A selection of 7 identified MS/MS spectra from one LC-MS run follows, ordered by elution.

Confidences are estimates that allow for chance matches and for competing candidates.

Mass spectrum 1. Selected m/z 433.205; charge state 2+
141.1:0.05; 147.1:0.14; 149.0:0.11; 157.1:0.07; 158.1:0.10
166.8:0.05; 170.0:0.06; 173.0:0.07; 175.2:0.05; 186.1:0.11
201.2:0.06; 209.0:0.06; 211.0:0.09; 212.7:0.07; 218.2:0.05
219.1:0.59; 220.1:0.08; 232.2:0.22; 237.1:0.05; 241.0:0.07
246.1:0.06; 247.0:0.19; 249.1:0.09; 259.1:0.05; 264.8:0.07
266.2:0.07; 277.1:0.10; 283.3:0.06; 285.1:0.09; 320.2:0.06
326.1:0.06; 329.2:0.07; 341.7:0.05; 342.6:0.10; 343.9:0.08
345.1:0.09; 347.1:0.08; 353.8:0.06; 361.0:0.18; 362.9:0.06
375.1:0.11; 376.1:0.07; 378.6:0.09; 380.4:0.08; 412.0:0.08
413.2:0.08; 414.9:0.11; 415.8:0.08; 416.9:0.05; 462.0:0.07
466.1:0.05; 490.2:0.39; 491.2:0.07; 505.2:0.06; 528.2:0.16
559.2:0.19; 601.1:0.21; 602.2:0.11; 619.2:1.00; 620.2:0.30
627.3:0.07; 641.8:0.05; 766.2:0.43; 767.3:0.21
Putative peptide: VFEEEGR
Estimated probability: 99%
Neutral mass: 864.395 Da
Peak assignments: y1-H2O at 157.1, y1-NH3 at 158.1, y1 at 175.2, a2 at 219.1, y2 at 232.2, b2 at 247.0, y3 at 361.0, y4 at 490.2, y4 13C at 491.2, b4 at 505.2, y5-H2O at 601.1, y5-H2O 13C at 602.2, y5 at 619.2, y5 13C at 620.2, y6 at 766.2, y6 13C at 767.3

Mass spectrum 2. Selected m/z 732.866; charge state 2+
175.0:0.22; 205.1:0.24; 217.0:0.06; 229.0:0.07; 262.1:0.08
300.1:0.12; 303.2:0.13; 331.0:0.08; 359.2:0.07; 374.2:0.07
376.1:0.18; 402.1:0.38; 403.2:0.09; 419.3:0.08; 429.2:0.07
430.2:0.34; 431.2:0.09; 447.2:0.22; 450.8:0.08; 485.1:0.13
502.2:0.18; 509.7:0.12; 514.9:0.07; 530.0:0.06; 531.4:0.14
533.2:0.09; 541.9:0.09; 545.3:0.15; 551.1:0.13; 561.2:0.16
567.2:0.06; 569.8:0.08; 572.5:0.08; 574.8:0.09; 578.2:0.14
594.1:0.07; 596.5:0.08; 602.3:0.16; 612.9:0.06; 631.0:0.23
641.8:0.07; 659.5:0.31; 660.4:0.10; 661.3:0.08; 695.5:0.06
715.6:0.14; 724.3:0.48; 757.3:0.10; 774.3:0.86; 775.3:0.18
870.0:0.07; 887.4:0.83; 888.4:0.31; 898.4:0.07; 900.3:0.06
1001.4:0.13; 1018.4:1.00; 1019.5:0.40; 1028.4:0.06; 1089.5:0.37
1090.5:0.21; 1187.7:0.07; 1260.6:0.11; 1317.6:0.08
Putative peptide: FGGNAMINEEVKR
Estimated probability: 99%
Neutral mass: 1463.717 Da
Peak assignments: y1 at 175.0, b2 at 205.1, b3 at 262.1, y2 at 303.2, b4-NH3 at 359.2, b4 at 376.1, y3 at 402.1, y3 13C at 403.2, b5-H2O at 429.2, b5-NH3 at 430.2, b5-NH3 13C at 431.2, b5 at 447.2, y8(2+) at 509.7, y4 at 531.4, y9(2+) at 545.3, b6-NH3 at 561.2, b6 at 578.2, y10(2+) at 602.3, y11(2+) at 631.0, y12(2+) at 659.5, y6-NH3 at 757.3, y6 at 774.3, y6 13C at 775.3, y7 at 887.4, y7 13C at 888.4, y8-NH3 at 1001.4, y8 at 1018.4, y8 13C at 1019.5, y9 at 1089.5, y9 13C at 1090.5, y11 at 1260.6, y12 at 1317.6

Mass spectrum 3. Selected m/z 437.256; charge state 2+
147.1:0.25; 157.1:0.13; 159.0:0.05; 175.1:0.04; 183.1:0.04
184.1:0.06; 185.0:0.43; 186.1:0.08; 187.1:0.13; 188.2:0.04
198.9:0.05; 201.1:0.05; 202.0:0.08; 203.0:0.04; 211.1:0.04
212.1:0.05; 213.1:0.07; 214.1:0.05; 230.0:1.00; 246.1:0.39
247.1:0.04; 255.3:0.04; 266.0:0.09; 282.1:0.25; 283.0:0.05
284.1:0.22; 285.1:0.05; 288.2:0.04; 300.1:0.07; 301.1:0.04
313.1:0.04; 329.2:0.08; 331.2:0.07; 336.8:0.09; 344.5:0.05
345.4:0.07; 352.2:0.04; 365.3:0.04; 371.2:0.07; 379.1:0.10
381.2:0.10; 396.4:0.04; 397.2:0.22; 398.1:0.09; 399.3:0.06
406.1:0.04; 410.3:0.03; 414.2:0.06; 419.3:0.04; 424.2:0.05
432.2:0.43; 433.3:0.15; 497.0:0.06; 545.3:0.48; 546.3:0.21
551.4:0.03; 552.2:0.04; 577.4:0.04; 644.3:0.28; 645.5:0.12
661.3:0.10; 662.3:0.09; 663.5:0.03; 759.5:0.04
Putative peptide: DNVISVVK
Estimated probability: 99%
Neutral mass: 872.497 Da
Peak assignments: y1 at 147.1, a2 at 202.0, b2-H2O at 212.1, b2-NH3 at 213.1, b2 at 230.0, y2 at 246.1, b3 at 329.2, y3 at 345.4, b4-H2O at 424.2, y4 at 432.2, y4 13C at 433.3, y5 at 545.3, y5 13C at 546.3, y6 at 644.3

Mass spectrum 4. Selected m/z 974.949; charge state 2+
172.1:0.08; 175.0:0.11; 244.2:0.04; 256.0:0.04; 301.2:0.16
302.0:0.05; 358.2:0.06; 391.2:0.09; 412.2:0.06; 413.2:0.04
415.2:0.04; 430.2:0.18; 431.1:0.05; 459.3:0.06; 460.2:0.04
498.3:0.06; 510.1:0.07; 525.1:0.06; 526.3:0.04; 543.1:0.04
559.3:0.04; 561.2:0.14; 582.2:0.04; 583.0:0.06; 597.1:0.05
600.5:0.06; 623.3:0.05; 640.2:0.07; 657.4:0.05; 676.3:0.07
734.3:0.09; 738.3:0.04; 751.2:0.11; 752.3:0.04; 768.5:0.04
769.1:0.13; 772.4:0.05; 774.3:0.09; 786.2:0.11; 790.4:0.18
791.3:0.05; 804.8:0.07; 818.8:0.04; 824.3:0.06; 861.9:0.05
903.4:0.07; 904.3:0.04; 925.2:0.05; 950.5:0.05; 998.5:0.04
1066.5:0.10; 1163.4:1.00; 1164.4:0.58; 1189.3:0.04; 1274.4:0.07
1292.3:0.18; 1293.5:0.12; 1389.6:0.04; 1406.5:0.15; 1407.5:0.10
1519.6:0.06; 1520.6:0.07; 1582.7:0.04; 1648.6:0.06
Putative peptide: NGEELNEPYINDGITDR
Estimated probability: 99%
Neutral mass: 1947.883 Da
Peak assignments: b2 at 172.1, y1 at 175.0, b3 at 301.2, y3 at 391.2, b4-H2O at 412.2, b4 at 430.2, b4 13C at 431.1, b5-H2O at 525.1, y5 at 561.2, y10(2+) at 582.2, b6-NH3 at 640.2, b6 at 657.4, y6 at 676.3, y13-H2O(2+) at 751.2, b7-NH3 at 769.1, y7-H2O at 772.4, b7 at 786.2, y7 at 790.4, y7 13C at 791.3, y8 at 903.4, y8 13C at 904.3, y9 at 1066.5, y10 at 1163.4, y10 13C at 1164.4, y11-H2O at 1274.4, y11 at 1292.3, y11 13C at 1293.5, y12-NH3 at 1389.6, y12 at 1406.5, y12 13C at 1407.5, y13 at 1519.6, y13 13C at 1520.6, y14 at 1648.6

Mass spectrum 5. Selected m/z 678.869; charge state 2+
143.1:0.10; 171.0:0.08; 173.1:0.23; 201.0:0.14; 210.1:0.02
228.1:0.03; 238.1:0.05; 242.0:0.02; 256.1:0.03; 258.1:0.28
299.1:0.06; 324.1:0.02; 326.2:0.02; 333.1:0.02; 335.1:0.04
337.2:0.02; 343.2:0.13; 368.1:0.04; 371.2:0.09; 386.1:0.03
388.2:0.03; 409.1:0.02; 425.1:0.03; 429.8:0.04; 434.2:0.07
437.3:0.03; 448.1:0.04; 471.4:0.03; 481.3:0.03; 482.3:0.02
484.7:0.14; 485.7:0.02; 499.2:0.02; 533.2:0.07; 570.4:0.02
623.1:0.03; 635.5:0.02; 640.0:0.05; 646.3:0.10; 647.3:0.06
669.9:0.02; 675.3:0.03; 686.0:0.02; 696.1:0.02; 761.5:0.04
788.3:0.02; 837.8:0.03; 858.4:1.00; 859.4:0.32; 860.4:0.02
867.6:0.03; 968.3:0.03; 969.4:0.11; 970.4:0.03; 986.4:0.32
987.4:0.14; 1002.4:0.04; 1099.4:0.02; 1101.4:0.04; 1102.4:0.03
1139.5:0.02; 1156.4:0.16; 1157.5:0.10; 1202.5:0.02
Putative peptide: SIGIQPDIVVC[+57.0215]R
Estimated probability: 99%
Neutral mass: 1355.723 Da
Peak assignments: a2 at 173.1, b2 at 201.0, b3 at 258.1, y2 at 335.1, a4 at 343.2, b4 at 371.2, y7(2+) at 429.8, y3 at 434.2, b5-H2O at 481.3, y8-H2O(2+) at 484.7, b5 at 499.2, y4 at 533.2, y11(2+) at 635.5, y5 at 646.3, p-H2O(2+) at 669.9, y6 at 761.5, y7 at 858.4, y7 13C at 859.4, y8-NH3 at 969.4, y8-NH3 13C at 970.4, y8 at 986.4, y8 13C at 987.4, y9 at 1099.4, y10-NH3 at 1139.5, y10 at 1156.4, y10 13C at 1157.5

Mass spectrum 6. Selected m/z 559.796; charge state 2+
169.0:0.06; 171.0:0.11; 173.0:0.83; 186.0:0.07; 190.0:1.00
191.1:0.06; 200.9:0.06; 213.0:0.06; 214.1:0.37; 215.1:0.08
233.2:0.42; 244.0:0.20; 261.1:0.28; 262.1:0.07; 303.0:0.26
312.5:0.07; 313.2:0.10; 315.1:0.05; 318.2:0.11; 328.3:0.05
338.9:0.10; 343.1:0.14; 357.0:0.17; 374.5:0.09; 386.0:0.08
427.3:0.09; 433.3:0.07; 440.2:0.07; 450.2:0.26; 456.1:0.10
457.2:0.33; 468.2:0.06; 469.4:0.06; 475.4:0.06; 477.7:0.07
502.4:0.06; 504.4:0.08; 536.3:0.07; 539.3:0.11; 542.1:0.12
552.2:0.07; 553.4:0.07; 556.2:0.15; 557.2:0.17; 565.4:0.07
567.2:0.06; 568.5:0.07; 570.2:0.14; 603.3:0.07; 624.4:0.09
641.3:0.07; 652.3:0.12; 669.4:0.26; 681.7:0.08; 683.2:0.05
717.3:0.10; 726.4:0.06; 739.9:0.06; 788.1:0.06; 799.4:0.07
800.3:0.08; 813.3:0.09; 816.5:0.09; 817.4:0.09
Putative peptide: VNVNEIFLGN
Estimated probability: 99%
Neutral mass: 1117.577 Da
Peak assignments: y2-NH3 at 173.0, a2 at 186.0, y2 at 190.0, b2 at 214.1, y3 at 303.0, b3 at 313.2, b4 at 427.3, y4 at 450.2, b5-NH3 at 539.3, b5 at 556.2, b6-NH3 at 652.3, b6 at 669.4, b7-NH3 at 799.4, b7 at 816.5

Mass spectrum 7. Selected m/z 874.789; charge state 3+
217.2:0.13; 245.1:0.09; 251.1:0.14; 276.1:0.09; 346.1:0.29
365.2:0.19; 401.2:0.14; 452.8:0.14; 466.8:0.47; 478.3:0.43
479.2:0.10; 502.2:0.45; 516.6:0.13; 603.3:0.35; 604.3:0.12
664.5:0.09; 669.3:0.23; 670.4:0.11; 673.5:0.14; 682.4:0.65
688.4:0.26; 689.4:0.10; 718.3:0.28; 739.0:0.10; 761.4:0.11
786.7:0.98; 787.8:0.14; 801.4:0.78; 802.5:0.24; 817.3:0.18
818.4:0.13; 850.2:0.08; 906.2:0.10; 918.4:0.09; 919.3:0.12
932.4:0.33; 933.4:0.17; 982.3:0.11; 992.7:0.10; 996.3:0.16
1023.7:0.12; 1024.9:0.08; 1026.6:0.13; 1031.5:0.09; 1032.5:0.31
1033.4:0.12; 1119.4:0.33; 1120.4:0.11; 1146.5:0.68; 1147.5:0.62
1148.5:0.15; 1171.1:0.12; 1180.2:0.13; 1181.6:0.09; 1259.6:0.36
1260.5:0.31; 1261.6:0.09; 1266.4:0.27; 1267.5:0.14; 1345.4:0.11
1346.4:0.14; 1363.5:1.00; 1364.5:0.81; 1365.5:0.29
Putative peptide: IHNIPLIMVDIPFSNTVDTPEEK
Estimated probability: 99%
Neutral mass: 2621.345 Da
Peak assignments: b2 at 251.1, y2 at 276.1, b3 at 365.2, b7(2+) at 401.2, b8(2+) at 466.8, b4 at 478.3, b4 13C at 479.2, y4 at 502.2, b9(2+) or y9(2+) at 516.6, y5 at 603.3, y5 13C at 604.3, y12(2+) at 682.4, b6 at 688.4, b6 13C at 689.4, y6 at 718.3, y13(2+) at 739.0, b7 at 801.4, b7 13C at 802.5, y7 at 817.3, y8 at 918.4, b8 at 932.4, b8 13C at 933.4, b9 at 1031.5, y9 at 1032.5, y9 13C at 1033.4, y10 at 1119.4, y10 13C at 1120.4, b10 at 1146.5, b10 13C at 1147.5, b11 at 1259.6, b11 13C at 1260.5, y11 at 1266.4, y11 13C at 1267.5, y12 at 1363.5, y12 13C at 1364.5

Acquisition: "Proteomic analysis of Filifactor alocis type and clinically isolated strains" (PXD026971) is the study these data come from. Sample origin: Filifactor alocis. The study compares the whole proteomes of a Filifactor alocis reference strain and nine clinical oral isolates by label-free quantification, in triplicate cultures per strain. Strains carrying the RTX toxin gene ftxA are compared with strains lacking it. Protein digestion was performed with trypsin. Acquisition details: instrument Orbitrap Fusion, fragmentation HCD. Fragments were measured at unit resolution, so match them within 0.5 m/z.